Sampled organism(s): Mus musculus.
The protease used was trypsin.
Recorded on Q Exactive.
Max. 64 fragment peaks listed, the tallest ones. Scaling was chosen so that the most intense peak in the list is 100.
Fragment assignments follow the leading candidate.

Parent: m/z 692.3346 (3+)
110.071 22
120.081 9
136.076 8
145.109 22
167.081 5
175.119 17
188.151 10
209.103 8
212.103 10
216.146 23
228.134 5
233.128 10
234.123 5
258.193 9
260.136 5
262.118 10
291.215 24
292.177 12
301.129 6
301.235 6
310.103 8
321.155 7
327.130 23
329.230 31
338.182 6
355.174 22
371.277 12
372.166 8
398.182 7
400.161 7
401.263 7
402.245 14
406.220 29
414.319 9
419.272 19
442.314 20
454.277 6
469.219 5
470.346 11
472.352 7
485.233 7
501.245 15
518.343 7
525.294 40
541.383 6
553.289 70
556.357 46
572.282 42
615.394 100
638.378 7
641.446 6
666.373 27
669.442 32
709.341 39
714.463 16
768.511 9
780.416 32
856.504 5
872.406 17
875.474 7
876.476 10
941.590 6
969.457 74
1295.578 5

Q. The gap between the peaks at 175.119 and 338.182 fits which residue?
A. For a gap of 163.063, the match is tyrosine (Y), with residue mass 163.063.

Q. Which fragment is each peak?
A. 969.46 is y7, 553.29 is b3, 572.28 is y4, 525.29 is a3, 709.34 is y5, 780.42 is b5, 406.22 is b2, 666.37 is b4, 327.13 is internal PND, 145.11 is tag ion, 355.17 is y5²⁺, 110.07 is immonium H, 175.12 is y1, 872.41 is y6, 501.25 is y3, 292.18 is b1, 212.10 is internal NP, 262.12 is internal NF, 120.08 is immonium F, 136.08 is immonium Y, 209.10 is internal HA, 372.17 is internal YHA, 398.18 is internal PYH, 638.38 is a4, 485.23 is y7²⁺, 321.16 is y2-NH3, 338.18 is y2, 301.13 is internal YH, 1295.58 is y10, 228.13 is internal LN, 234.12 is internal NF-CO, 469.22 is internal PYHA

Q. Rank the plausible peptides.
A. (+144.10)-FNFLNPNDPYHAYYR, probability 99%

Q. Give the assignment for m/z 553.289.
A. Peak at m/z 553.289, assigned b3: the first 3 residues (FNF), charge 1+.

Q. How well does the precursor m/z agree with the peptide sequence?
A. A theoretical m/z of 692.3346 puts the error at 0.0 ppm.

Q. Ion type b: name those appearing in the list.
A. b1, b2, b3, b4 and b5.

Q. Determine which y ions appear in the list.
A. y1, y2, y3, y4, y5, y6, y7 and y10.